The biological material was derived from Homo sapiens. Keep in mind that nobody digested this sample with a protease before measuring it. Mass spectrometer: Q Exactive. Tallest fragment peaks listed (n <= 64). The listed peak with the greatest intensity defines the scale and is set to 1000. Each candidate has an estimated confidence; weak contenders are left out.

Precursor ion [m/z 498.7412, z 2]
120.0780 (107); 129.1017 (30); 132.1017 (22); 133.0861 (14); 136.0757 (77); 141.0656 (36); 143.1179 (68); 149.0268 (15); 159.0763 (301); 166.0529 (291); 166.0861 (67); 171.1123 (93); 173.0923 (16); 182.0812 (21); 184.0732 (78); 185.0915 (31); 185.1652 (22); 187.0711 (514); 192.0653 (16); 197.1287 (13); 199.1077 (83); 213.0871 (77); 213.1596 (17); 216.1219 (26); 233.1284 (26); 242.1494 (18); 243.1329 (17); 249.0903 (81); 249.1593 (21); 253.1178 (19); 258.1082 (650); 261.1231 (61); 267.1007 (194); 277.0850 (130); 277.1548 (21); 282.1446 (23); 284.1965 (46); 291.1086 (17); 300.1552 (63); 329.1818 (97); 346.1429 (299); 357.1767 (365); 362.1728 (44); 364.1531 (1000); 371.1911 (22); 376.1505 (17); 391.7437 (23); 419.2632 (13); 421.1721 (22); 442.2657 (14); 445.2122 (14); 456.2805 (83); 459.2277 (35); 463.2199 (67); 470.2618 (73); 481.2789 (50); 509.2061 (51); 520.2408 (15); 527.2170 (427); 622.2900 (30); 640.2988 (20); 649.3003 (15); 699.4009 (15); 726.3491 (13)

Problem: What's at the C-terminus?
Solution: Methionine, M.

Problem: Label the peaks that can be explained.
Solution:
y1 +M[Oxidation] 166.0529
y2 +T 267.1007
y3 +P 364.1531
y4 +Y 527.2170
y5 +I 640.2988
b2 +DA 187.0711
b3 +A 258.1082
b4 +V 357.1767
b5 +I 470.2618
y2-H2O 249.0903
y3-CH4SO 300.1552
y3-H2O 346.1429
y4-CH4SO 463.2199
y4-H2O 509.2061
y5-H2O 622.2900
a2 159.0763
a4 329.1818
a5 442.2657
int(AV-CO) 143.1179
int(AV) 171.1123
int(VI-CO) 185.1652
int(PT) 199.1077
int(VI) 213.1596
int(YP-CO) 233.1284
int(AAV) 242.1494
int(IY-CO) 249.1593
int(YP) 261.1231
int(IY) 277.1548
int(AVI) 284.1965
int(YPT) 362.1728
immonium Y 136.0757

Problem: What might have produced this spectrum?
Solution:
1. DAAVIYPTM[Oxidation] (prob. 99%)

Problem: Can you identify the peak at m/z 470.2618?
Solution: The peak at m/z 470.2618 is the ion b5, which here means the first 5 residues (DAAVI), charge 1+.

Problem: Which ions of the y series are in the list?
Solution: y1, y2, y3, y4 and y5.

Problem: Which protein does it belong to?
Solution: Transmembrane protein 50A (TMEM50A, O95807), residues 41 to 49.